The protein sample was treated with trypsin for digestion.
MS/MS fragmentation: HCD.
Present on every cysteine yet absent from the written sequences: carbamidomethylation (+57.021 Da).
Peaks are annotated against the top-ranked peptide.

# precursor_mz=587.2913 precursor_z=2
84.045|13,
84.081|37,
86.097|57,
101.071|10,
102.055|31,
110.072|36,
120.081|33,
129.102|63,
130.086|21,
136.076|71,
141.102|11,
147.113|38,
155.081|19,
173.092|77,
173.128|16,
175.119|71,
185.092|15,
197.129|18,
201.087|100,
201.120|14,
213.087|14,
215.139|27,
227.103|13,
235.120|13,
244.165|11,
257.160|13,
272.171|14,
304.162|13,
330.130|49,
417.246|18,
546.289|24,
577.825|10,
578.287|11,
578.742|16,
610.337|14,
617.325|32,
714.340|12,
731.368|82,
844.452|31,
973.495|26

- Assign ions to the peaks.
  175.119 = y1 +R, 304.162 = y2 +E, 417.246 = y3 +I, 546.289 = y4 +E, 617.325 = y5 +A, 731.368 = y6 +N, 844.452 = y7 +I, 973.495 = y8 +E, 201.087 = b2 +AE, 330.130 = b3 +E, 714.340 = y6-NH3, 173.092 = a2, 578.287 = parent-H2O 2+, 84.045 = immonium E-H2O, 86.097 = immonium L/I, 102.055 = immonium E

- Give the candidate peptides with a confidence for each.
  AEEINAEIER
Reliability: 0.99

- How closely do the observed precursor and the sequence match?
  Calculated m/z: 587.2909; error: +0.6 ppm.

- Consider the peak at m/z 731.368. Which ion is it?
  m/z 731.368 corresponds to y6, i.e. the last 6 residues (NAEIER), charge 1+.